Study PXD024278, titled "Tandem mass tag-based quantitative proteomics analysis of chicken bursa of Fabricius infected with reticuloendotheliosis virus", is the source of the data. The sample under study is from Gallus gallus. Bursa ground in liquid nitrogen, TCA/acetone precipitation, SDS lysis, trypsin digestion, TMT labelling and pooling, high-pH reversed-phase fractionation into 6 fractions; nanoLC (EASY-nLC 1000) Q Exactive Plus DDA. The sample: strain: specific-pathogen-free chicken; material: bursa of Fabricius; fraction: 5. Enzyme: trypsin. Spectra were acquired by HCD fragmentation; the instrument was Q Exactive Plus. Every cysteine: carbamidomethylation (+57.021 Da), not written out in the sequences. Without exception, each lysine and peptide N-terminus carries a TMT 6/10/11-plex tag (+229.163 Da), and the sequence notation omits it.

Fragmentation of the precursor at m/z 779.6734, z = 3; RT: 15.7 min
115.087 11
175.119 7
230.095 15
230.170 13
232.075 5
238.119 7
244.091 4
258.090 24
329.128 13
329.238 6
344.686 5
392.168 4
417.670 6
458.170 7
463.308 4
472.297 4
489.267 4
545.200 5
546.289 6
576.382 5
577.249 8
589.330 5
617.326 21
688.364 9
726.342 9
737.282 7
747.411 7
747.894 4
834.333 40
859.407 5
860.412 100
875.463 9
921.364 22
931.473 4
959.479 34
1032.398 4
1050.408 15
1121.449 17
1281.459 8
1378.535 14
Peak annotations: 175.119 (y1 +R) | 392.168 (y3 +GC) | 577.249 (y6 +GGA) | 737.282 (y7 +C) | 834.333 (y8 +P) | 417.670 (y8 2+) | 921.364 (y9 +S) | 1050.408 (y10 +E) | 1121.449 (y11 +A) | 1378.535 (y13 +PC) | 329.238 (b1 +V) | 489.267 (b2 +C) | 546.289 (b3 +G) | 617.326 (b4 +A) | 688.364 (b5 +A) | 860.412 (b7 +GD) | 959.479 (b8 +V) | 1032.398 (y10-H2O) | 589.330 (a4) | 230.095 (internal PC-CO) | 232.075 (internal CA) | 244.091 (internal AGD) | 258.090 (internal PC) | 329.128 (internal PCA) | 458.170 (internal PCAE) | 545.200 (internal PCAES) | 230.170 (intact tag)
First choice: VCGAAGDVPCAESPCGGAGCR (confidence 0.99)
PTMs: only the fixed ones; Chemical formula: C88[13C]4H150N29[15N]O33S4; Share of listed intensity explained: 83%; Backbone bonds with an ion: 15 of 20; Observed mass: 2335.998 Da; Residues whose order the peaks leave open: G6-D7, P9-C10, G16-A18, G19-C20